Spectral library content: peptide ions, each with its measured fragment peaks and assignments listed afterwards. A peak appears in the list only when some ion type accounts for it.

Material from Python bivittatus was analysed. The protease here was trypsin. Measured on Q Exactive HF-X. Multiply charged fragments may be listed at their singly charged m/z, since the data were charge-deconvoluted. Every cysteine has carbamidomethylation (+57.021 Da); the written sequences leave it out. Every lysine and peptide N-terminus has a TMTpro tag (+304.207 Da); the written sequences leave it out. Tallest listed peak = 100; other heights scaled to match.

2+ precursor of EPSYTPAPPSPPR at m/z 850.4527
175.119 [5] y1
305.214 [12] intact tag
352.198 [13] y3-NH3
369.224 [12] y3
406.262 [22] a1
434.257 [100] b1
618.341 [4] b3
633.335 [14] y6-NH3
650.362 [25] y6
753.410 [4] a4
781.404 [7] b4
818.452 [13] y8
882.453 [15] b5
919.501 [4] y9
1050.542 [21] b7
1169.595 [6] y11
Certainty: firm

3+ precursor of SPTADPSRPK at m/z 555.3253
305.214 [4] intact tag
341.193 [5] int(PSR)
364.251 [2] a1
385.172 [2] int(PTAD)
392.246 [19] b1
435.778 [2] y5-H2O^2
451.320 [2] y1
548.373 [14] y2
661.383 [3] b4
776.411 [38] b5
888.558 [100] y5
1116.600 [4] b8
1272.723 [13] y9
1663.961 [29] parent
Certainty: firm

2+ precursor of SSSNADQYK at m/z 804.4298
305.214 [11] intact tag
392.247 [6] b1
451.320 [22] y1
614.383 [9] y2
680.353 [6] b4
725.414 [6] y3-NH3
742.444 [15] y3
751.391 [4] b5
795.427 [4] parent-H2O^2
795.920 [4] parent-NH3^2
857.469 [6] y4
866.417 [25] b6
994.475 [10] b7
1157.541 [7] b8
1216.609 [4] y8
1607.852 [100] parent
Certainty: firm